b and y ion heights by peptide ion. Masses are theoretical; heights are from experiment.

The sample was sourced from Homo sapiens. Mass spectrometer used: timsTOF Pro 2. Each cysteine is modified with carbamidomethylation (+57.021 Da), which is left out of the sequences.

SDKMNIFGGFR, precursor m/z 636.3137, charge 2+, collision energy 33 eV
```
  331.161  45 = b3
  436.230  33 = y4
  462.202  42 = b4
  576.245  6 = b5
  583.299  100 = y5
  689.329  15 = b6
  696.383  35 = y6
  810.426  82 = y7
  941.466  65 = y8
  1069.561  6 = y9
  1184.588  6 = y10
```

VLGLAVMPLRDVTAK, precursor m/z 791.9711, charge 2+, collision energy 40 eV
```
  270.181  100 = b3
  319.198  55 = y3
  383.265  62 = b4
  418.266  18 = y4
  454.302  30 = b5
  533.293  40 = y5
  553.371  29 = b6
  689.394  12 = y6
  781.464  30 = b8
  899.531  80 = y8
  1030.571  52 = y9
  1129.640  69 = y10
  1165.676  25 = b11
  1200.677  52 = y11
  1264.745  59 = b12
  1365.792  15 = b13
  1370.782  46 = y13
  1436.829  14 = b14
  1483.866  58 = y14
```

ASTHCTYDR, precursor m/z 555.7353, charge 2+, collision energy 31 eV
```
  397.183  81 = b4
  453.209  56 = y3
  554.257  89 = y4
  557.214  60 = b5
  714.288  100 = y5
  851.346  13 = y6
  952.394  69 = y7
```

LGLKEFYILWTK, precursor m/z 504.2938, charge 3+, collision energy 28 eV
```
  248.160  16 = y2
  412.239  43 = y6 2+
  412.292  56 = b4
  434.240  56 = y3
  541.334  100 = b5
  547.324  59 = y4
  660.408  39 = y5
  688.403  15 = b6
  851.466  17 = b7
  970.540  29 = y7
  1099.582  68 = y8
  1227.677  65 = y9
```

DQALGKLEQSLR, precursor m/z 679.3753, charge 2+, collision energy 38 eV
```
  244.093  38 = b2
  288.203  22 = y2
  315.130  100 = b3
  428.214  24 = b4
  485.235  28 = b5
  503.294  21 = y4
  613.330  13 = b6
  632.336  17 = y5
  726.414  15 = b7
  745.420  47 = y6
  873.515  14 = y7
  930.537  61 = y8
  1043.621  28 = y9
  1114.658  47 = y10
```

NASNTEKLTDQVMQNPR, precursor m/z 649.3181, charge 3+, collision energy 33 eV
```
  273.119  33 = b3
  386.215  47 = y3
  436.724  27 = y7 2+
  488.210  16 = b5
  494.237  8 = y8 2+
  514.273  59 = y4
  645.314  100 = y5
  651.320  17 = b12 2+
  665.351  36 = y11 2+
  744.382  26 = y6
  780.396  45 = y13 2+
  837.417  7 = y14 2+
  872.441  15 = y7
  880.933  54 = y15 2+
  886.418  31 = b16 2+
  959.479  7 = b9
  987.468  28 = y8
  1074.506  7 = b10
  1088.515  32 = y9
  1201.599  38 = y10
  1202.565  27 = b11
  1329.694  15 = y11
```

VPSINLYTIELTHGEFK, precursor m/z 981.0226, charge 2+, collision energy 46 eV
```
  284.160  96 = b3
  294.181  37 = y2
  397.245  13 = b4
  480.245  91 = y4
  511.287  42 = b5
  617.304  100 = y5
  624.372  63 = b6
  718.352  66 = y6
  787.435  33 = b7
  831.436  13 = y7
  888.483  42 = b8
  960.479  43 = y8
  1001.567  100 = b9
  1073.563  30 = y9
  1130.609  13 = b10
  1174.610  58 = y10
  1337.674  48 = y11
  1450.758  68 = y12
  1564.801  13 = y13
```

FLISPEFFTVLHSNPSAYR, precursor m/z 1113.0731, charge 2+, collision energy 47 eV
```
  261.160  66 = b2
  338.182  100 = y2
  374.244  88 = b3
  593.304  75 = y5
  687.371  69 = b6
  794.379  41 = y7
  931.438  66 = y8
  1044.522  44 = y9
  1082.556  31 = b9
  1143.591  100 = y10
  1244.638  84 = y11
  1391.707  62 = y12
  1431.767  69 = b12
```

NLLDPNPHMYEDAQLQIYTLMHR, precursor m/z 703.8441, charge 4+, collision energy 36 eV
```
  341.218  54 = b3
  531.282  10 = y8 2+
  556.302  56 = y4
  587.824  68 = y9 2+
  820.413  100 = y6
  933.497  38 = y7
  1061.556  11 = y8
  1073.514  62 = y17 2+
  1174.640  52 = y9
```